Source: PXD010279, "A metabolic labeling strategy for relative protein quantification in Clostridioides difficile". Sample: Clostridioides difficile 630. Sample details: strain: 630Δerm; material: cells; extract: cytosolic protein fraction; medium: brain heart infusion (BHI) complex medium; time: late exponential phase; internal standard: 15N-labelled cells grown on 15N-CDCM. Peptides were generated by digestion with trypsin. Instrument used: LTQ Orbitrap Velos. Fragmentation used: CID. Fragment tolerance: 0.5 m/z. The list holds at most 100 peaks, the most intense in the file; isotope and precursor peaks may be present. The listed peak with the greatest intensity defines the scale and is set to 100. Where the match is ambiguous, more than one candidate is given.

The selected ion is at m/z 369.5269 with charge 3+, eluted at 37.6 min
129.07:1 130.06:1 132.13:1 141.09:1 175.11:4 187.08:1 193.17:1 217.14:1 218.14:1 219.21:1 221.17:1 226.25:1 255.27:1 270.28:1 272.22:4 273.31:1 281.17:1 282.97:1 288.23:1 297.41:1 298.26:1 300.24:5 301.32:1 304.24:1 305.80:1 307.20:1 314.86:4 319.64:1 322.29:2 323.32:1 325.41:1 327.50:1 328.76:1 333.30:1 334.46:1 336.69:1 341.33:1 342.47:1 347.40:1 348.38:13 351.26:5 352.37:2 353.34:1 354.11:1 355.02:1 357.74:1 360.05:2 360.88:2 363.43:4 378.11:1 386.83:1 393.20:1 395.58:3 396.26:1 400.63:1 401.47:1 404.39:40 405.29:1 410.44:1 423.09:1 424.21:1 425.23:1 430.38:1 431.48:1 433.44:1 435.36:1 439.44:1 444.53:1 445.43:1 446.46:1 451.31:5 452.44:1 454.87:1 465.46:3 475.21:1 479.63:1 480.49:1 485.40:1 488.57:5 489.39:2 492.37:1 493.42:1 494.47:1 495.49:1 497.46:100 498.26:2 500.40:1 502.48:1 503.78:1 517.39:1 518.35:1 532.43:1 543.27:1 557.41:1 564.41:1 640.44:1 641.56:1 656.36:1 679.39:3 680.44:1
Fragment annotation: 175.11 = y1 +R; 679.39 = y5; 404.39 = y6++ +K; 497.46 = y7++ +W; 300.24 = b2 +LW; 680.44 = y5 isotope
First choice: LWKDEM[+15.9949]IR
Assignment confidence: 0.99
Not ruled out: -
Intensity explained: 58%
Bond coverage: 4 of 7
Protein's organism: Clostridioides difficile
Precursor neutral mass: 1105.559 Da
Order taken from the database: D4-I7